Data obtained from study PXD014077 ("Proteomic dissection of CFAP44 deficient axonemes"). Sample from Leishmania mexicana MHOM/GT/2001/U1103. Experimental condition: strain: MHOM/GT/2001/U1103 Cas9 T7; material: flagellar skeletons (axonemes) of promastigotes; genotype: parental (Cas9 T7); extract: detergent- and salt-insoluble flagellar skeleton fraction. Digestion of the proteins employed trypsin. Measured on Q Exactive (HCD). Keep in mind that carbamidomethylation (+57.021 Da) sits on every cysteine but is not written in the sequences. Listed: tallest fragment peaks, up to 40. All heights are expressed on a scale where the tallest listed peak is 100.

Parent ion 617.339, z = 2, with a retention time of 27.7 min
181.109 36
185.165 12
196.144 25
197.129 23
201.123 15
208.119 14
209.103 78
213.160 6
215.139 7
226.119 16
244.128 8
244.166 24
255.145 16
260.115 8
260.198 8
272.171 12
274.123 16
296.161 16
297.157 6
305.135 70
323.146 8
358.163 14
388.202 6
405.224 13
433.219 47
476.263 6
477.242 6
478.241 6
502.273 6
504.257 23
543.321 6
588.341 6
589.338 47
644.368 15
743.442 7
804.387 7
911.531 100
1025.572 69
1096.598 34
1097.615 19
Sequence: HANPAVTASLPR
Probability correct: 0.99
Modifications: none | Molecular formula: C53H88N18O16 | Calculated monoisotopic mass: 1232.6626 Da | Backbone bonds with an ion: 7 of 11 | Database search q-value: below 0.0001 | Taxon: Leishmania mexicana | Observed mass: 1232.663 Da | Order not shown by the fragments: P4-A5, A8-L10, P11-R12
Fragment matches: 911.531 [y9], 209.103 [b2], 305.135 [b3-H2O], 1025.572 [y10], 181.109 [a2], 1096.598 [y11], 255.145 [y2-NH3], 201.123 [internal-VT], 644.368 [y6], 272.171 [y2], 323.146 [b3], 743.442 [y7], 543.321 [y5]